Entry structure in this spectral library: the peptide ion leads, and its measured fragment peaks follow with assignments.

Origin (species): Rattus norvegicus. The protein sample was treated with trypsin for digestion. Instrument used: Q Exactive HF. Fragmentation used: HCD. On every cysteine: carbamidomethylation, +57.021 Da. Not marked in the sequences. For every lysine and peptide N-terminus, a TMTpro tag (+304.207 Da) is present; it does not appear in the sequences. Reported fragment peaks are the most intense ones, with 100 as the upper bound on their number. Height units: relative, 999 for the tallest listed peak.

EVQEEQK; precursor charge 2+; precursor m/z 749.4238
m_z=136.076, y=30;
m_z=152.760, y=19;
m_z=158.092, y=33;
m_z=173.150, y=49;
m_z=175.119, y=149;
m_z=176.160, y=30;
m_z=178.167, y=28;
m_z=179.170, y=51;
m_z=187.071, y=21;
m_z=190.051, y=19;
m_z=199.107, y=18;
m_z=212.103, y=18;
m_z=213.087, y=29;
m_z=224.521, y=22;
m_z=228.134, y=53, label=VQ internal;
m_z=230.170, y=473;
m_z=232.177, y=79;
m_z=233.180, y=177;
m_z=241.082, y=21, label=EE-H2O internal;
m_z=248.194, y=45;
m_z=255.145, y=31;
m_z=258.108, y=50, label=QE internal;
m_z=258.145, y=34;
m_z=259.093, y=27, label=EE internal;
m_z=262.151, y=40;
m_z=263.601, y=18;
m_z=272.135, y=23;
m_z=272.171, y=130;
m_z=273.121, y=21;
m_z=276.167, y=42;
m_z=291.180, y=35;
m_z=296.599, y=21;
m_z=304.025, y=241;
m_z=304.230, y=30;
m_z=305.214, y=397, label=intact tag;
m_z=323.224, y=39;
m_z=357.177, y=49, label=VQE internal;
m_z=359.168, y=20;
m_z=369.140, y=23, label=QEE-H2O internal;
m_z=374.236, y=18;
m_z=386.202, y=24;
m_z=387.151, y=54, label=QEE internal;
m_z=388.288, y=108;
m_z=402.685, y=22;
m_z=406.262, y=256, label=a1;
m_z=407.236, y=20;
m_z=420.242, y=31;
m_z=430.251, y=20;
m_z=434.257, y=999, label=b1;
m_z=451.319, y=373, label=y1;
m_z=466.272, y=30;
m_z=486.220, y=23, label=VQEE internal;
m_z=498.266, y=63;
m_z=505.330, y=131, label=a2;
m_z=527.313, y=21;
m_z=533.325, y=403, label=b2;
m_z=550.351, y=55;
m_z=561.367, y=51, label=y2-H2O;
m_z=562.351, y=65, label=y2-NH3;
m_z=579.378, y=201, label=y2;
m_z=601.051, y=19;
m_z=633.388, y=108, label=a3;
m_z=661.384, y=324, label=b3;
m_z=664.339, y=34;
m_z=677.324, y=24;
m_z=690.408, y=36, label=y3-H2O;
m_z=695.375, y=38;
m_z=700.928, y=61;
m_z=708.421, y=149, label=y3;
m_z=737.515, y=40;
m_z=762.430, y=86, label=a4;
m_z=790.425, y=289, label=b4;
m_z=792.375, y=25;
m_z=819.451, y=27, label=y4-H2O;
m_z=837.464, y=99, label=y4;
m_z=891.472, y=57, label=a5;
m_z=919.468, y=237, label=b5;
m_z=936.493, y=56;
m_z=947.509, y=43, label=y5-H2O;
m_z=948.495, y=42, label=y5-NH3;
m_z=965.520, y=80, label=y5;
m_z=1047.526, y=86, label=b6;
m_z=1064.590, y=69, label=y6;
m_z=1065.534, y=51;
m_z=1114.320, y=23;
m_z=1193.632, y=84;
m_z=1239.709, y=28;
m_z=1268.674, y=48;
m_z=1307.679, y=20;
m_z=1319.682, y=26;
m_z=1320.671, y=48;
m_z=1322.697, y=21;
m_z=1322.788, y=19;
m_z=1324.684, y=20;
m_z=1336.703, y=36;
m_z=1337.579, y=33;
m_z=1337.697, y=167;
m_z=1340.716, y=98;
m_z=1341.717, y=109;
m_z=1343.725, y=103
Confidence in the match: 99%